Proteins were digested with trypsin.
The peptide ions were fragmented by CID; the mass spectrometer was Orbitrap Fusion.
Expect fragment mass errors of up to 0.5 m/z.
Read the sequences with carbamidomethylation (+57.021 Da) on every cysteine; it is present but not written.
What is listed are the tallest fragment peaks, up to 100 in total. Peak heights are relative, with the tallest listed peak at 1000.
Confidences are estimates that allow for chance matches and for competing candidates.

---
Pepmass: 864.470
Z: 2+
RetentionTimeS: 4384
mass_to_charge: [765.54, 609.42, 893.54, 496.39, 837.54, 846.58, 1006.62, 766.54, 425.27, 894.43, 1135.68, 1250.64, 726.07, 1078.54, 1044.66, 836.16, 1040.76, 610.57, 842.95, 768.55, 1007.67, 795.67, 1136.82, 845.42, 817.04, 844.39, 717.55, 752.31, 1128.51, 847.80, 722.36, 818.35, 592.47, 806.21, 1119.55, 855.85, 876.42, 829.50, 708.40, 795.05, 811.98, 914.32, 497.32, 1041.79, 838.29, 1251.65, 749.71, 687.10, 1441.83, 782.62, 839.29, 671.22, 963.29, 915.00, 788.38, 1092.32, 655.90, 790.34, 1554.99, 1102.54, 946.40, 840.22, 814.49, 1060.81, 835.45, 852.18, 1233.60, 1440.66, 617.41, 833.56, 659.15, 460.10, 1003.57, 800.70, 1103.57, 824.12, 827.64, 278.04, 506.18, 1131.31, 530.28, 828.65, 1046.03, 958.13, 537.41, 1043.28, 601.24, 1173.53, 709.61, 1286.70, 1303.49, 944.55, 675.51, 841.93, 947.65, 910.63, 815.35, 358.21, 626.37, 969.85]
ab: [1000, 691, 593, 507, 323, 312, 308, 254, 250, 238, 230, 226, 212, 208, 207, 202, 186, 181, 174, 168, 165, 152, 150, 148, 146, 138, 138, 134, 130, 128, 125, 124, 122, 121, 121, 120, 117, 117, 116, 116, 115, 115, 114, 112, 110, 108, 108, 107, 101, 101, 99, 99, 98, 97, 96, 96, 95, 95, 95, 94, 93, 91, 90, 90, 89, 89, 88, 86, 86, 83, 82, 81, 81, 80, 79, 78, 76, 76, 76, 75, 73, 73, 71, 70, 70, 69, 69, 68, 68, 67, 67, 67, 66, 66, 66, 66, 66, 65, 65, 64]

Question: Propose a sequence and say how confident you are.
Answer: YNSLDELQGVLAHIR, probability 0.99

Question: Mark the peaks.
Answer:
278.04	b(2)
425.27	y(3)
496.39	y(4)
497.32	y(4) 13C
609.42	y(5)
610.57	y(5) 13C
708.40	y(6)
722.36	b(6)
726.07	y(13)++
765.54	y(7)
766.54	y(7) 13C
818.35	b(7)-NH3
835.45	b(7)
893.54	y(8)
894.43	y(8) 13C
946.40	b(8)-NH3
1006.62	y(9)
1007.67	y(9) 13C
1102.54	b(10)-NH3
1103.57	b(10)-NH3 13C
1119.55	b(10)
1135.68	y(10)
1136.82	y(10) 13C
1250.64	y(11)
1251.65	y(11) 13C
1286.70	b(12)-NH3
1440.66	b(13)

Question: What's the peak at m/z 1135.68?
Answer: The peak at m/z 1135.68 belongs to y(10), i.e. the last 10 residues (ELQGVLAHIR), charge 1+.

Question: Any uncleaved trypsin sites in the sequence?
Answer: Missed cleavages: none.

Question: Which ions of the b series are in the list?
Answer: b2, b6, b7, b10 and b13.

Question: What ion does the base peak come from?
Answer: That's y(7) at m/z 765.54, in other words the last 7 residues (GVLAHIR), charge 1+.